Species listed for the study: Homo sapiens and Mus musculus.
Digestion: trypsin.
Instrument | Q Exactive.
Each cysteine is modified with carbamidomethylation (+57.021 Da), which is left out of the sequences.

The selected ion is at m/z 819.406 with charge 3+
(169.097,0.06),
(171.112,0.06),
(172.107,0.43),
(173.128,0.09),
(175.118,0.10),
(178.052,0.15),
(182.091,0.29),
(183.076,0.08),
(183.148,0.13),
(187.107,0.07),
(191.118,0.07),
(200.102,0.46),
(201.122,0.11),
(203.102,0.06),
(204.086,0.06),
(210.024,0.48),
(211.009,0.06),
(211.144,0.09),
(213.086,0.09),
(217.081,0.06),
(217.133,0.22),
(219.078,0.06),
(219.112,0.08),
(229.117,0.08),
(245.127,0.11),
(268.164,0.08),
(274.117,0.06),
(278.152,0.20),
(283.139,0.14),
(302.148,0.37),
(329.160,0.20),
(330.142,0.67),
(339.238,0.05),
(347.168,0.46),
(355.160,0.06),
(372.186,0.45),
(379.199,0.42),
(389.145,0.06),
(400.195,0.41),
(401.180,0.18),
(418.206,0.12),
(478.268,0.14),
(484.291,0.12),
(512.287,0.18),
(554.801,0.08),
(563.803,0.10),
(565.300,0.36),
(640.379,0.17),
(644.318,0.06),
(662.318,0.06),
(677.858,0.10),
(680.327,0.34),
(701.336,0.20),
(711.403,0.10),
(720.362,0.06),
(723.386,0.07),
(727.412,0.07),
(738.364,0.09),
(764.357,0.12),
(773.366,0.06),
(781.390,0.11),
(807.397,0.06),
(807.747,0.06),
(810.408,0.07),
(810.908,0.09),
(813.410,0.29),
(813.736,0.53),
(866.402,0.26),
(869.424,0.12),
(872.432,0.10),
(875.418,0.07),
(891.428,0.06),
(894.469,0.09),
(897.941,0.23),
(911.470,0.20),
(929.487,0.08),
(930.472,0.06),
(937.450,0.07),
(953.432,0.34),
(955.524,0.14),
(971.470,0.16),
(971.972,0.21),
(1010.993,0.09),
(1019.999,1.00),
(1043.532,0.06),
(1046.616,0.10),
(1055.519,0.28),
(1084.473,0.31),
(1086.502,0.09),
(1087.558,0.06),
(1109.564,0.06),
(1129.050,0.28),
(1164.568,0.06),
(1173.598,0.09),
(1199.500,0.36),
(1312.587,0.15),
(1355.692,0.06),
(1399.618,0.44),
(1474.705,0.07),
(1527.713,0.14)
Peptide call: QAFAPFGPIKSIDMSWDSVTMK
Estimated confidence: 0.99
Not ruled out: -
PTMs: none; Share of listed intensity explained: 72%; Bonds covered: 19 of 21; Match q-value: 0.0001; Neutral mass: 2455.196 Da
Peak labels: y2 (278.152), y3 (379.199), y4 (478.268), y5 (565.300), y6 (680.327), y7 (866.402), y8 (953.432), y9 (1084.473), y10 (1199.500), y11 (1312.587), y12 (1399.618), y13 (1527.713), y13^2+ (764.357), y15^2+ (869.424), y16^2+ (897.941), y17^2+ (971.470), y18^2+ (1019.999), y19^2+ (1055.519), y20^2+ (1129.050), y21^2+ (1164.568), b2 (200.102), b3 (347.168), b4 (418.206), b9 (929.487), y18-18^2+ (1010.993), b2-18 (182.091), b2-17 (183.076), b3-18 (329.160), b3-17 (330.142), b4-18 (400.195), b4-17 (401.180), b6-18 (644.318), b7-18 (701.336), b9-18 (911.470), b11-18^2+ (563.803), b13-17 (1355.692), b13-18^2+ (677.858), b17-18^2+ (937.450), a2 (172.107), AP internal (169.097), SI-28 internal (173.128), PI-28 internal (183.148), SV internal (187.107), AF-28 internal (191.118), SI internal (201.122), PI internal (211.144), PF-28 internal (217.133), MS internal (219.078), AF internal (219.112), ID internal (229.117), PF internal (245.127), GPI internal (268.164), SW internal (274.117), PFG internal (302.148), PIK internal (339.238), SWD internal (389.145), PFGPI internal (512.287), PFGPIK internal (640.379), y17^2+ 13C (971.972)